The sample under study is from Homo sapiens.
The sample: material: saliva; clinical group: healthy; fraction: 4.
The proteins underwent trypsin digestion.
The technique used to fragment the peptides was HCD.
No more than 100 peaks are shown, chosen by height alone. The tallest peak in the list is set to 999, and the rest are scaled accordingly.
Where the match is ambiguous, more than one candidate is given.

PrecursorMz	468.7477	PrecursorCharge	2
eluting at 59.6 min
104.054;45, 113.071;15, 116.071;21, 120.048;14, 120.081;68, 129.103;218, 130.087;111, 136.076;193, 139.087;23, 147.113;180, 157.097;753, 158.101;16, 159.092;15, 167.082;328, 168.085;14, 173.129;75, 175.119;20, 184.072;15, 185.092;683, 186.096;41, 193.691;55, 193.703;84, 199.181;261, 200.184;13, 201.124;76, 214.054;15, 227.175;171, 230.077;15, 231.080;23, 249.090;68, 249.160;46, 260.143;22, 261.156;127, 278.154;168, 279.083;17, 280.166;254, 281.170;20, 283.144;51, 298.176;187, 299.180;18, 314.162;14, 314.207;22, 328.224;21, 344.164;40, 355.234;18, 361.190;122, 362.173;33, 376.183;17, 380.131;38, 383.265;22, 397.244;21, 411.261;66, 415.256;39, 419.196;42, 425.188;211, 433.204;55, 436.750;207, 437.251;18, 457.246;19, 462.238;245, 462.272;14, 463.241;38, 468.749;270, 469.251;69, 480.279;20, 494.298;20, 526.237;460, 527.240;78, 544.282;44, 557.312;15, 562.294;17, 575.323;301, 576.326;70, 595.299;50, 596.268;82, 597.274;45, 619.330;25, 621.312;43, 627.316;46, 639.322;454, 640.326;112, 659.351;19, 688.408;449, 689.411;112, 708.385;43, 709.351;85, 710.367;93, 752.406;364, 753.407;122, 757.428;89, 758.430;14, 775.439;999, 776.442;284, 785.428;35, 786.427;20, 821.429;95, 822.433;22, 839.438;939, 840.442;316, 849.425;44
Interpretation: PSLLTM[Oxidation]MK, probability 0.99
PTMs: oxidation on M6
Formula: C40H73N9O12S2
Calculated mass: 935.4820 Da
Intensity explained: 86%
Order not shown by the fragments: none
Matched peaks:
147.113	y1+
278.154	y2+
425.188	y3+
526.237	y4+
639.322	y5+
752.406	y6+
839.438	y7+
185.092	b2+
298.176	b3+
411.261	b4+
659.351	b6+
129.103	y1-H2O+
130.087	y1-NH3+
260.143	y2-H2O+
361.190	y3-CH4SO+
462.238	y4-CH4SO+
575.323	y5-CH4SO+
621.312	y5-H2O+
688.408	y6-CH4SO+
775.439	y7-CH4SO+
821.429	y7-H2O+
167.082	b2-H2O+
280.166	b3-H2O+
494.298	b5-H2O+
157.097	a2+
383.265	a4+
436.750	p-CH4SO++
468.749	p++
173.129	int. SL-CO
199.181	int. LL-CO
201.124	int. SL
227.175	int. LL
231.080	int. TM[Oxidation]-H2O
249.090	int. TM[Oxidation]
279.083	int. M[Oxidation]M
314.207	int. SLL
328.224	int. LLT
344.164	int. LTM[Oxidation]-H2O
362.173	int. LTM[Oxidation]
380.131	int. TM[Oxidation]M
415.256	int. SLLT
104.054	immonium M
158.101	a2+ 13C
168.085	b2-H2O+ 13C
186.096	b2+ 13C
200.184	int. LL-CO 13C
281.170	b3-H2O+ 13C
299.180	b3+ 13C
437.251	p-CH4SO++ 13C
463.241	y4-CH4SO+ 13C
469.251	p++ 13C
527.240	y4+ 13C
576.326	y5-CH4SO+ 13C
640.326	y5+ 13C
689.411	y6-CH4SO+ 13C
753.407	y6+ 13C
776.442	y7-CH4SO+ 13C
822.433	y7-H2O+ 13C
840.442	y7+ 13C